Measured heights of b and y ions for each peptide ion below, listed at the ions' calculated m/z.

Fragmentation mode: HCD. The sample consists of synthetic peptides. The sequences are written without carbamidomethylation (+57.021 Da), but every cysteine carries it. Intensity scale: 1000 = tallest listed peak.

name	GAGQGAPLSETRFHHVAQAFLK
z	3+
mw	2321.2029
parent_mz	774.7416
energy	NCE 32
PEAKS
[129.066,118] <b2>
[147.113,149] <y1>
[186.087,251] <b3>
[260.197,71] <y2>
[314.146,78] <b4>
[407.265,34] <y3>
[442.204,50] <b6>
[457.266,34] <y8++>
[478.302,82] <y4>
[606.361,34] <y5>
[677.398,117] <y6>
[727.904,64] <y12++>
[773.879,67] <b15++>
[776.466,77] <y7>
[835.942,81] <y14++>
[892.484,80] <y15++>
[913.525,59] <y8>
[941.010,1000] <y16++>
[958.480,44] <b19++>
[976.529,75] <y17++>
[1005.039,382] <y18++>
[1097.579,55] <y20++>
//

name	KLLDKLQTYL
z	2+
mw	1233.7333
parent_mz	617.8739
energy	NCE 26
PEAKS
[132.102,53] <y1>
[242.186,252] <b2>
[295.165,489] <y2>
[355.270,247] <b3>
[396.213,172] <y3>
[420.271,33] <b7++>
[470.297,317] <b4>
[470.795,250] <b8++>
[524.271,93] <y4>
[552.327,1000] <b9++>
[553.826,19] <y9++>
[598.392,150] <b5>
[637.356,42] <y5>
[711.476,209] <b6>
[765.451,183] <y6>
[839.535,432] <b7>
[880.477,347] <y7>
[940.583,339] <b8>
[993.562,955] <y8>
[1103.646,71] <b9>
[1106.646,533] <y9>
//

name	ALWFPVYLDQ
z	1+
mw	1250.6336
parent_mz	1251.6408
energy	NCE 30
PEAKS
[147.076,151] <y1>
[185.128,185] <b2>
[262.103,519] <y2>
[371.208,1000] <b3>
[375.187,129] <y3>
[518.276,259] <b4>
[538.251,283] <y4>
[615.329,182] <b5>
[637.319,38] <y5>
[714.397,97] <b6>
[734.372,688] <y6>
[877.461,93] <b7>
[881.440,131] <y7>
[990.545,81] <b8>
//

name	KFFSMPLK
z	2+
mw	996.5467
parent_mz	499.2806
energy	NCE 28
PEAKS
[147.113,339] <y1>
[260.197,61] <y2>
[276.171,134] <b2>
[357.250,511] <y3>
[361.699,8] <y6++>
[369.686,11] <b6++>
[423.239,43] <b3>
[435.233,11] <y7++>
[488.290,87] <y4>
[510.271,24] <b4>
[575.322,203] <y5>
[641.312,251] <b5>
[722.391,849] <y6>
[738.364,38] <b6>
[851.448,181] <b7>
[869.459,1000] <y7>
//

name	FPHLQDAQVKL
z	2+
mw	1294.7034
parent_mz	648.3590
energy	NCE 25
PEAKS
[132.102,5] <y1>
[245.128,23] <b2>
[260.197,106] <y2>
[359.265,21] <y3>
[382.187,32] <b3>
[469.230,21] <b8++>
[487.324,5] <y4>
[495.271,17] <b4>
[518.764,9] <b9++>
[526.298,1000] <y9++>
[558.361,40] <y5>
[574.825,99] <y10++>
[582.812,32] <b10++>
[623.330,10] <b5>
[673.388,12] <y6>
[738.357,23] <b6>
[801.446,35] <y7>
[809.394,10] <b7>
[914.531,34] <y8>
[937.453,50] <b8>
[1036.521,127] <b9>
[1051.589,39] <y9>
[1164.616,2] <b10>
//

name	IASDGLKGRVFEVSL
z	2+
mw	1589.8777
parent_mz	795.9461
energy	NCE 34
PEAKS
[132.102,284] <y1>
[185.128,941] <b2>
[219.134,899] <y2>
[272.160,142] <b3>
[318.202,60] <y3>
[387.187,110] <b4>
[444.209,234] <b5>
[447.245,19] <y4>
[449.759,128] <b9++>
[499.293,55] <b10++>
[517.803,38] <y9++>
[557.293,78] <b6>
[572.827,135] <b11++>
[602.856,177] <y11++>
[637.349,1000] <b12++>
[660.370,126] <y12++>
[685.388,21] <b7>
[686.883,350] <b13++>
[703.886,346] <y13++>
[730.399,249] <b14++>
[739.404,521] <y14++>
[742.409,29] <b8>
[849.483,74] <y7>
[898.510,114] <b9>
[906.504,886] <y8>
[997.579,77] <b10>
[1034.599,824] <y9>
[1144.647,96] <b11>
[1147.683,162] <y10>
[1204.705,604] <y11>
[1273.690,465] <b12>
[1319.732,208] <y12>
[1372.758,111] <b13>
[1406.764,560] <y13>
[1459.790,38] <b14>
[1477.801,227] <y14>
//

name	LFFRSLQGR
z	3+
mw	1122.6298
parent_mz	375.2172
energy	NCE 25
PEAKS
[175.119,10] <y1>
[232.140,14] <y2>
[261.160,25] <b2>
[282.668,1] <b4++>
[326.184,1] <b5++>
[358.712,24] <y6++>
[360.199,28] <y3>
[408.228,1] <b3>
[432.246,886] <y7++>
[473.283,6] <y4>
[505.780,1000] <y8++>
[560.315,33] <y5>
[651.361,7] <b5>
[764.445,1] <b6>
//

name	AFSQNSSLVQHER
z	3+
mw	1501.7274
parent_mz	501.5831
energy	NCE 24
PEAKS
[175.119,11] <y1>
[219.113,164] <b2>
[221.114,3] <y3++>
[285.143,5] <y4++>
[304.162,13] <y2>
[306.145,21] <b3>
[334.677,11] <y5++>
[391.219,7] <y6++>
[434.203,3] <b4>
[434.735,17] <y7++>
[441.220,35] <y3>
[478.251,75] <y8++>
[535.273,171] <y9++>
[548.246,2] <b5>
[569.279,60] <y4>
[599.302,78] <y10++>
[642.818,1000] <y11++>
[668.347,37] <y5>
[716.352,47] <y12++>
[722.310,2] <b7>
[781.432,15] <y6>
[835.394,2] <b8>
[868.464,17] <y7>
[955.496,13] <y8>
[1062.521,1] <b10>
[1069.538,24] <y9>
//

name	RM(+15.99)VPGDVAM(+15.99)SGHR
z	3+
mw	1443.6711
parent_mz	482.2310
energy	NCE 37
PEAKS
[156.593,17] <y2++>
[175.119,220] <y1>
[228.619,18] <y4++>
[250.636,20] <b4++>
[302.137,66] <y5++>
[304.144,33] <b2>
[312.178,52] <y2>
[336.660,76] <b6++>
[337.656,53] <y6++>
[369.199,135] <y3>
[386.195,25] <b7++>
[387.190,18] <y7++>
[403.212,348] <b3>
[421.713,14] <b8++>
[456.231,494] <y4>
[557.286,88] <b5>
[603.267,213] <y5>
[672.313,1000] <b6>
[674.304,287] <y6>
[771.382,199] <b7>
[773.372,32] <y7>
[842.419,84] <b8>
[945.421,12] <y9>
//

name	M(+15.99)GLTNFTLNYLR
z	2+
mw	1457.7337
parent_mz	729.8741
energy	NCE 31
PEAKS
[175.119,250] <y1>
[205.064,631] <b2>
[288.203,142] <y2>
[318.148,770] <b3>
[419.196,118] <b4>
[451.266,177] <y3>
[520.780,9] <y8++>
[533.239,38] <b5>
[565.309,348] <y4>
[571.304,26] <y9++>
[678.393,591] <y5>
[779.441,731] <y6>
[781.355,7] <b7>
[926.509,583] <y7>
[1040.552,581] <y8>
[1141.600,1000] <y9>
[1254.684,96] <y10>
[1311.706,100] <y11>
//

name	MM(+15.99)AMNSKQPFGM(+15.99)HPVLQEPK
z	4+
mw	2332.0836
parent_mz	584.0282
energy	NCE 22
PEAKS
[147.113,91] <y1>
[187.108,65] <y3++>
[244.166,264] <y2>
[279.083,173] <b2>
[350.120,86] <b3>
[405.740,304] <y7++>
[465.908,264] <y12+++>
[469.698,208] <b8++>
[508.594,57] <y13+++>
[551.292,113] <y14+++>
[576.298,86] <y10++>
[614.351,75] <y5>
[618.317,85] <y16+++>
[649.832,93] <y11++>
[654.302,67] <b17+++>
[661.997,145] <y17+++>
[685.677,867] <y18+++>
[697.316,202] <b18+++>
[698.358,1000] <y12++>
[734.688,561] <y19+++>
[762.387,81] <y13++>
[810.331,160] <b7>
[810.472,80] <y7>
[938.389,58] <b8>
//

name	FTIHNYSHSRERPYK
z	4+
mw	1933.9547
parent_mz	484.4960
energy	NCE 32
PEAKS
[147.113,101] <y1>
[249.123,57] <b2>
[407.229,26] <y3>
[424.741,11] <y6++>
[432.206,15] <b7++>
[458.218,13] <b11+++>
[468.257,15] <y7++>
[479.573,27] <y11+++>
[525.259,1000] <y12+++>
[536.786,53] <y8++>
[562.953,240] <y13+++>
[580.302,126] <y9++>
[596.636,377] <y14+++>
[596.957,357] <b14+++>
[613.309,39] <b5>
[661.834,175] <y10++>
[718.855,569] <y11++>
[776.373,21] <b6>
[787.385,382] <y12++>
[843.927,12] <y13++>
//